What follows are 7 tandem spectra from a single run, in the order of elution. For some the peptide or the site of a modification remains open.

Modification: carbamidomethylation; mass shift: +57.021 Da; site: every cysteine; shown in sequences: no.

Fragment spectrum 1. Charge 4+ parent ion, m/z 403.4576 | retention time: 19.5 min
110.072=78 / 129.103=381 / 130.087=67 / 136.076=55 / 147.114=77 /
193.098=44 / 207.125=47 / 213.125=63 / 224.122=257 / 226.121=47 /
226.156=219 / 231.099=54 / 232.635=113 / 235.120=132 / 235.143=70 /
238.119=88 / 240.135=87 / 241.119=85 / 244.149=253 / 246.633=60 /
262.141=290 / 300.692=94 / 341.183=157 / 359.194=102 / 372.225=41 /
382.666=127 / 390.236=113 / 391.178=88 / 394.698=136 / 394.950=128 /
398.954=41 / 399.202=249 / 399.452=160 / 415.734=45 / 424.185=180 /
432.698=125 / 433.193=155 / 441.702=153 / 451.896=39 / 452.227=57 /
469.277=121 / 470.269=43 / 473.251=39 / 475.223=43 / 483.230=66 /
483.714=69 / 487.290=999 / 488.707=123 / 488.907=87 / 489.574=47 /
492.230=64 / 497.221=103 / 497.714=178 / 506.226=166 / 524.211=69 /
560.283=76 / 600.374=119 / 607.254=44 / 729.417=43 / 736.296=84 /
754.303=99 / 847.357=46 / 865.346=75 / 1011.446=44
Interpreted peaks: y1 +K 147.11 | y2 +D 262.14 | y3 +K 390.24 | y4 +P 487.29 | y4²⁺ 244.15 | y5 +L 600.37 | y5²⁺ 300.69 | y6 +E 729.42 | y7²⁺ +T 415.73 | y8²⁺ +D 473.25 | y10²⁺ +SS 560.28 | y12³⁺ +PH 451.90 | b4²⁺ 246.63 | b7²⁺ +SSD 391.18 | b8²⁺ +T 441.70 | b9 +E 1011.45 | b9²⁺ 506.23 | b13³⁺ 488.91 | y1-H2O 129.10 | y1-NH3 130.09 | y3-H2O 372.23 | y4-H2O 469.28 | y4-NH3 470.27 | y4-H2O²⁺ 235.14 | b2-H2O 240.14 | b2-NH3 241.12 | b4-NH3²⁺ 238.12 | b7-NH3²⁺ 382.67 | b8-H2O²⁺ 432.70 | b8-NH3²⁺ 433.19 | b9-H2O²⁺ 497.22 | b9-NH3²⁺ 497.71 | prec-H2O⁴⁺ 398.95 | prec-NH3⁴⁺ 399.20 | int. PH-CO 207.13 | int. PK 226.16 | int. TE 231.10 | int. PH 235.12 | int. PKD 341.18 | int. PHSSD 524.21 | immonium H 110.07 | prec-NH3⁴⁺ iso1 399.45 | y12³⁺ iso1 452.23
Top hit: KEPHSSDTELPKDK
ID confidence: 99%
Modifications: none; Backbone bonds with an ion: 10 of 13; Protein: Heat shock 70 kDa protein 13 (HSPA13, P48723); Protein positions: 319-332

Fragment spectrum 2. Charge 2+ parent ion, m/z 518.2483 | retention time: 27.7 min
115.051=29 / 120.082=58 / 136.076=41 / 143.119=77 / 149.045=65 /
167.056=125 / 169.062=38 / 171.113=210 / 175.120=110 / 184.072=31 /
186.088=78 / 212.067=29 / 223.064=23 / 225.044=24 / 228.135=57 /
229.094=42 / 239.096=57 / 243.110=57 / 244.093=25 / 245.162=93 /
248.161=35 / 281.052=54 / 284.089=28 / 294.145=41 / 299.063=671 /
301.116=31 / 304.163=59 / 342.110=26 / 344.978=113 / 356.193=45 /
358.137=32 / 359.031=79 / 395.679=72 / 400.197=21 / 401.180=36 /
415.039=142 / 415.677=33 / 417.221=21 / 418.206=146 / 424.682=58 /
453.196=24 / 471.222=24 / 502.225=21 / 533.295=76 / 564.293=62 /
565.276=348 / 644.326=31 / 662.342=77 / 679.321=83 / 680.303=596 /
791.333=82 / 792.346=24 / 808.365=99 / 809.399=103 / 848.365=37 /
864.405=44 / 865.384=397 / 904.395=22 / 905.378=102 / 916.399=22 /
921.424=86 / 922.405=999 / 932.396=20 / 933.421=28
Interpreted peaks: y1 +R 175.12 | y2 +Q(+0.98) 304.16 | y3 +N 418.21 | y4 +F 565.28 | y5 +D 680.30 | y6 +Q 808.37 | y7 +G 865.38 | y8 +G 922.41 | b2 +LG 171.11 | b3 +G 228.14 | b4 +Q 356.19 | b5 +D 471.22 | y3-H2O 400.20 | y3-NH3 401.18 | y6-NH3 791.33 | y6-H2O²⁺ 395.68 | y7-NH3 848.37 | y7-NH3²⁺ 424.68 | y8-H2O 904.40 | y8-NH3 905.38 | y8-NH3²⁺ 453.20 | a2 143.12 | int. GG 115.05 | int. GQ 186.09 | int. GGQ 243.11 | int. QD 244.09 | int. GQD 301.12 | int. GGQD 358.14 | immonium F 120.08
Top hit: LGGQDFNQ(+0.98)R
ID confidence: 98%
Modifications: deamidation on Q8; Backbone bonds with an ion: 8 of 8; Protein: Heat shock 70 kDa protein 13 (HSPA13, P48723); Protein positions: 254-262

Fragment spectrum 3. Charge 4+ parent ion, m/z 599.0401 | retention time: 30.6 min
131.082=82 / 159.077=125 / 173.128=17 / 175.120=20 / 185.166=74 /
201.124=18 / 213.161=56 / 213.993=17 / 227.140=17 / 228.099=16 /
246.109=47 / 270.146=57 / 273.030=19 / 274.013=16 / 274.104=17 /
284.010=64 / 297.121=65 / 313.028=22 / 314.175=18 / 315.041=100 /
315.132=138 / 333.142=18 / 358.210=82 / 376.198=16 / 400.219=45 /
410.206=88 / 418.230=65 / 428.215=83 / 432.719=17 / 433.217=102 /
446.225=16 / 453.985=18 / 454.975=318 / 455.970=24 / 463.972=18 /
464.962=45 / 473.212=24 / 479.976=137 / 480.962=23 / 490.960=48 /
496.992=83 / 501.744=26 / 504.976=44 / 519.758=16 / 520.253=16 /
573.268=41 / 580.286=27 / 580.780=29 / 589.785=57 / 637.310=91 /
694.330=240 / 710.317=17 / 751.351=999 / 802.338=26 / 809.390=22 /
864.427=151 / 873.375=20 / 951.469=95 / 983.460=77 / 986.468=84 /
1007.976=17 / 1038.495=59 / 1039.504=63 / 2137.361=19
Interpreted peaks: y1 +R 175.12 | y5 637.31 | y6 +G 694.33 | y8 +GL 864.43 | y8²⁺ 432.72 | y9 +S 951.47 | y10 +S 1038.50 | y10²⁺ 519.76 | y12-H2O²⁺ 589.79 | b19-H2O²⁺ 1007.98 | a2 201.12 | y10 iso1 1039.50
Top hit: LDCERPGRGRSASSGLGEFN(+0.98)AR
ID confidence: 60%

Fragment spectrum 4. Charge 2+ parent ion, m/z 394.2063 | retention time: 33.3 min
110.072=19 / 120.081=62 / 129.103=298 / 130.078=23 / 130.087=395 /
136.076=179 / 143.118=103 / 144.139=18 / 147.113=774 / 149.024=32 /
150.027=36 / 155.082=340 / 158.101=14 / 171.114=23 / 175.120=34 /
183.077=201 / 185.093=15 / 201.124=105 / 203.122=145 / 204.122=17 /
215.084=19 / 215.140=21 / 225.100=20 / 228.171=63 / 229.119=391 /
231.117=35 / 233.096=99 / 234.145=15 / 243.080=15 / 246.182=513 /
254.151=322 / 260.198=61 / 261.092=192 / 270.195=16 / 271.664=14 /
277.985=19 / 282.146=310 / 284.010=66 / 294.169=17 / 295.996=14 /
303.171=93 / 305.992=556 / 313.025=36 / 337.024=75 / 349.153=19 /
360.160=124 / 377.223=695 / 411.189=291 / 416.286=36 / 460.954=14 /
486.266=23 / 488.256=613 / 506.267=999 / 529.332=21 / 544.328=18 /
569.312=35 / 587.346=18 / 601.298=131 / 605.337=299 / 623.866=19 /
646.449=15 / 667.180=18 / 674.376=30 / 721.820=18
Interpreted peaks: y1 +K 147.11 | y2 +V 246.18 | y3 +M 377.22 | y4 +E 506.27 | y5 +V 605.34 | y5²⁺ 303.17 | b2 +(-17.03)-QA 183.08 | b3 +V 282.15 | b4 +E 411.19 | y1-H2O 129.10 | y1-NH3 130.09 | y2-H2O 228.17 | y4-H2O 488.26 | y5-H2O²⁺ 294.17 | a2 155.08 | a3 254.15 | int. AV-CO 143.12 | int. AV 171.11 | int. VE-CO 201.12 | int. MV-CO 203.12 | int. VE 229.12 | int. MV 231.12 | int. EM-CO 233.10 | int. EM-H2O 243.08 | int. EM 261.09 | int. VEM 360.16
Top hit: (-17.03)-QAVEMVK
ID confidence: 99%
Modifications: cyclisation to pyroglutamate on the N-terminus; Backbone bonds with an ion: 5 of 6; Protein: Heat shock 70 kDa protein 13 (HSPA13, P48723); Protein positions: 290-296

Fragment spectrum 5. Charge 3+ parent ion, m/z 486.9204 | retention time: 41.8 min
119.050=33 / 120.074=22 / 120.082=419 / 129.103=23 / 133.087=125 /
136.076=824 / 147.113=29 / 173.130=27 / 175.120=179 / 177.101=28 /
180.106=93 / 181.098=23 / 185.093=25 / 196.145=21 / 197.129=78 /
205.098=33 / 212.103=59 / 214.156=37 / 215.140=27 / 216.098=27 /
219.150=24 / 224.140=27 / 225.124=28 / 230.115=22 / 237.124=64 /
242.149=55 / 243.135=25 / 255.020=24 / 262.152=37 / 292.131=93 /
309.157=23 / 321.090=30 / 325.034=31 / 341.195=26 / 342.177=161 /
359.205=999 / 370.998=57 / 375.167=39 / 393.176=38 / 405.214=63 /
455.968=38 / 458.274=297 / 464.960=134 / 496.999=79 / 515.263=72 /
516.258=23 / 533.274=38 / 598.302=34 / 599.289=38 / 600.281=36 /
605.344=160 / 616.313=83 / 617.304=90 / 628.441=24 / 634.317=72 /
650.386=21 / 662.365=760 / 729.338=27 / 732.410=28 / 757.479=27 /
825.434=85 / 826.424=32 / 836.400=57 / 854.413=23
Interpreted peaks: y1 +R 175.12 | y2 +S 262.15 | y3 +P 359.21 | y3²⁺ 180.11 | y4 +V 458.27 | y5 +F 605.34 | y6 +G 662.37 | y7 +Y 825.43 | b2 +QI 242.15 | b3 +Y 405.21 | b4 +Q 533.27 | b5 +T 634.32 | b7 +YG 854.41 | y3-H2O 341.20 | y3-NH3 342.18 | b2-H2O 224.14 | b2-NH3 225.12 | b4-H2O 515.26 | b5-H2O 616.31 | b7-H2O 836.40 | a2 214.16 | int. GF-CO 177.10 | int. PS 185.09 | int. VP 197.13 | int. GF 205.10 | int. QT-H2O 212.10 | int. QT 230.12 | int. YQ 292.13 | int. YQT-H2O 375.17 | int. YQT 393.18 | immonium F 120.08 | immonium Y 136.08
Top hit: QIYQTYGFVPSR
ID confidence: 99%
Modifications: none; Backbone bonds with an ion: 10 of 11; Protein: Heat shock 70 kDa protein 13 (HSPA13, P48723); Protein positions: 270-281

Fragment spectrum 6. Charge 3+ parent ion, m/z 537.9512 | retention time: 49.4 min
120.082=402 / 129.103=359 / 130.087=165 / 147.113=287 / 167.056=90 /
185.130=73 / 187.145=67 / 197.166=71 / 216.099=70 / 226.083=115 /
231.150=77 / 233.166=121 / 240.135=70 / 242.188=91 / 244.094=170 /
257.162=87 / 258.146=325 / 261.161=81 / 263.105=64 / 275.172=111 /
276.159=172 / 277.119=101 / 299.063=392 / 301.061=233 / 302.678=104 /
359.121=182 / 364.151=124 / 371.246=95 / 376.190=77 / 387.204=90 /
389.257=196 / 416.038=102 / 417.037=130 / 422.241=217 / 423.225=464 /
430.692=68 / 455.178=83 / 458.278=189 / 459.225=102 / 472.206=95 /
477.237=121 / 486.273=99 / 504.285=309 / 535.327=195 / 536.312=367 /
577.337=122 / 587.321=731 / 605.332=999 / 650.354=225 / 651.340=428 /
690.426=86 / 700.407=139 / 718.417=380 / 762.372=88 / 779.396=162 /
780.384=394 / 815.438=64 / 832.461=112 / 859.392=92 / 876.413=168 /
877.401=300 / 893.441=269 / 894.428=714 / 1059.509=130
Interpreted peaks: y1 +K 147.11 | y2 +Q(+0.98) 276.16 | y3 +F 423.23 | y4 +L 536.31 | y5 +D 651.34 | y6 +E 780.38 | y7 +N 894.43 | b2 +KL 242.19 | b3 +F 389.26 | b4 +D 504.29 | b5 +T 605.33 | b6 +L 718.42 | b7 +N 832.46 | y1-H2O 129.10 | y1-NH3 130.09 | y2-H2O 258.15 | y6-H2O 762.37 | y7-H2O 876.41 | y7-NH3 877.40 | b3-H2O 371.25 | b4-H2O 486.27 | b5-H2O 587.32 | b6-H2O 700.41 | b7-NH3 815.44 | b9-NH3 1059.51 | a5 577.34 | a6 690.43 | int. NE-CO 216.10 | int. NE-H2O 226.08 | int. LF-CO 233.17 | int. NE 244.09 | int. LF 261.16 | int. FD 263.11 | int. FQ(+0.98) 277.12 | int. NED 359.12 | int. FDT 364.15 | int. LFD 376.19 | int. LNED 472.21 | int. LFDT 477.24 | immonium F 120.08
Top hit: KLFDTLNEDLFQ(+0.98)K
ID confidence: 95%
Modifications: deamidation on Q12; Backbone bonds with an ion: 11 of 12; Protein: Heat shock 70 kDa protein 13 (HSPA13, P48723); Protein positions: 368-380

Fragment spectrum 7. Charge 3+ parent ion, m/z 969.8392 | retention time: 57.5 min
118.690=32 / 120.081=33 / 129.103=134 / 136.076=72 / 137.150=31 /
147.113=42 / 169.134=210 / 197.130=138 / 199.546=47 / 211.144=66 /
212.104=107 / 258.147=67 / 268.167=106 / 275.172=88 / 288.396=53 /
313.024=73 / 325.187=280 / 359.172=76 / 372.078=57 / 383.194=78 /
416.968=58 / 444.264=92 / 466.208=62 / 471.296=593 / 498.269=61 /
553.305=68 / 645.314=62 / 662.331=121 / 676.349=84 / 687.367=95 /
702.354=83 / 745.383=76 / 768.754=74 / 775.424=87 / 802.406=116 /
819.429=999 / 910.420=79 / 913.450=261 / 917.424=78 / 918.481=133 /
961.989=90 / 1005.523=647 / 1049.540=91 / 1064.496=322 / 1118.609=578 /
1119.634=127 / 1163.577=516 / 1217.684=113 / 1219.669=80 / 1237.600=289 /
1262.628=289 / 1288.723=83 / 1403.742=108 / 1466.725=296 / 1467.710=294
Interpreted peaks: y1 +K 147.11 | y7 819.43 | y8 +V 918.48 | y9 +S 1005.52 | y10 +I 1118.61 | y11 +V 1217.68 | y12 +A 1288.72 | y13 +N(+0.98) 1403.74 | b6 702.35 | b9 +AYL 1049.54 | b11 +GM 1237.60 | y1-H2O 129.10 | y7-NH3 802.41 | int. PVA 268.17 | int. PVAN(+0.98) 383.19 | immonium F 120.08 | immonium Y 136.08
Top hit: LKEMAEAYLGMPVAN(+0.98)AVISVPAEFDLK
ID confidence: 90%
Modifications: deamidation on N15; Backbone bonds with an ion: 11 of 26; Protein: Heat shock 70 kDa protein 13 (HSPA13, P48723); Protein positions: 155-181

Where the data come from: This one is from Homo sapiens. Proteins were cut into peptides with trypsin. Spectra were acquired by HCD fragmentation.